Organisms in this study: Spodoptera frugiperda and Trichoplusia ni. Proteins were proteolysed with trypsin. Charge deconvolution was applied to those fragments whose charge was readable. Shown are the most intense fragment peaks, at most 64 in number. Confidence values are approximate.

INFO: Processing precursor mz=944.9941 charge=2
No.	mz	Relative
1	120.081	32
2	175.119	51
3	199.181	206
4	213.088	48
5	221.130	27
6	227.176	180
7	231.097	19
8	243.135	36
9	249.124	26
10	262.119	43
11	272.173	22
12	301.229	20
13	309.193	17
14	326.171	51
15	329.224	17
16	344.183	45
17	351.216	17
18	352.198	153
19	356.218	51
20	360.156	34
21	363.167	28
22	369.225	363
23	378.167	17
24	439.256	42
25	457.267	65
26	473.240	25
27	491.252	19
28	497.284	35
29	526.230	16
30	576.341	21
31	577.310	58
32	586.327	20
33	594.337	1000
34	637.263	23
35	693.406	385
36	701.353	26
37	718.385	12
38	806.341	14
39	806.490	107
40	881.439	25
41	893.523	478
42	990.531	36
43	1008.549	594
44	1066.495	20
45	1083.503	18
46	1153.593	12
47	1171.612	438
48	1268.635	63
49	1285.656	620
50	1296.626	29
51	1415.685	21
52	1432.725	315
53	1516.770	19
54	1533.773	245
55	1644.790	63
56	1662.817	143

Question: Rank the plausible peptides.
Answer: LLETFNYDSIVPQPPR
Conf.: almost certain

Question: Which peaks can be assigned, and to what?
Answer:
m/z 175.119: y1
m/z 272.173: y2
m/z 369.225: y3
m/z 497.284: y4
m/z 594.337: y5
m/z 693.406: y6
m/z 806.490: y7
m/z 893.523: y8
m/z 1008.549: y9
m/z 1171.612: y10
m/z 1285.656: y11
m/z 1432.725: y12
m/z 1533.773: y13
m/z 1662.817: y14
m/z 227.176: b2
m/z 356.218: b3
m/z 457.267: b4
m/z 718.385: b6
m/z 881.439: b7
m/z 1083.503: b9
m/z 351.216: y3-H2O
m/z 352.198: y3-NH3
m/z 577.310: y5-NH3
m/z 990.531: y9-H2O
m/z 1153.593: y10-H2O
m/z 1268.635: y11-NH3
m/z 439.256: b4-H2O
m/z 586.327: b5-H2O
m/z 701.353: b6-NH3
m/z 199.181: a2
m/z 213.088: int(ET-H2O)
m/z 221.130: int(TF-CO)
m/z 231.097: int(ET)
m/z 243.135: int(LE)
m/z 249.124: int(TF)
m/z 262.119: int(FN)
m/z 326.171: int(LET-H2O)
m/z 344.183: int(LET)
m/z 360.156: int(ETF-H2O)
m/z 363.167: int(TFN)
m/z 378.167: int(ETF)
m/z 491.252: int(LETF)
m/z 526.230: int(TFNY)
m/z 120.081: imm. F

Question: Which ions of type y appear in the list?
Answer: y1, y2, y3, y4, y5, y6, y7, y8, y9, y10, y11, y12, y13 and y14.